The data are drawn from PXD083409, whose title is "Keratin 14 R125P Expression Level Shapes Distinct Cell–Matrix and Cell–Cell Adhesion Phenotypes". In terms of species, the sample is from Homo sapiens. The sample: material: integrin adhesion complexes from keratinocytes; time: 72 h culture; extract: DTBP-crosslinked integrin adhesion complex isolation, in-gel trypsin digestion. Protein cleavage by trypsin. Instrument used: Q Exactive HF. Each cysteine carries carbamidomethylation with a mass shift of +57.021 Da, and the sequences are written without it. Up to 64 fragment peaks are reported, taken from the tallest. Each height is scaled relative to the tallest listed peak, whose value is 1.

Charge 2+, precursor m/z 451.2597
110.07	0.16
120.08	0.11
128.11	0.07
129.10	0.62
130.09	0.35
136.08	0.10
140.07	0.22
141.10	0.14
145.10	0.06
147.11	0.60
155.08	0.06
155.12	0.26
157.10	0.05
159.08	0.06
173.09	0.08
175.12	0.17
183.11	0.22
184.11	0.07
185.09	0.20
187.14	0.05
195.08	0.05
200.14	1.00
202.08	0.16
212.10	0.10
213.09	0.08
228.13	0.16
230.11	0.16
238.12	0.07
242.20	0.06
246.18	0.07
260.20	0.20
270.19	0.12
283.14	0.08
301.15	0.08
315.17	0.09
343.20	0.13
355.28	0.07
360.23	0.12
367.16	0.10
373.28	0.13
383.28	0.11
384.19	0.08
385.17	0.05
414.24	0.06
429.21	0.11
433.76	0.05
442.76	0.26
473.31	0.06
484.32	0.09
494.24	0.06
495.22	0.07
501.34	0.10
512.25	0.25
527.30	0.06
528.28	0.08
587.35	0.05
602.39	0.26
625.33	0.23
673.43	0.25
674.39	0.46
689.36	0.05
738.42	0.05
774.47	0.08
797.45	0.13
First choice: NISNLNVK
ID confidence: secure
Formula: C38H68N12O13
Calculated mass: 900.5029 Da
Explained intensity: 39%
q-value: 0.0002
Protein: Isoform 3 of Dystonin (DST, Q03001-3)
Taxon: Homo sapiens
Neutral mass: 900.505 Da
Order not shown by the fragments: N1-I2
Identified fragments:
200.14 a2
129.10 y1-H2O
147.11 y1
674.39 y6
130.09 y1-NH3
228.13 b2
343.20 y3-NH3
360.23 y3
429.21 b4
315.17 b3
246.18 y2
473.31 y4
587.35 y5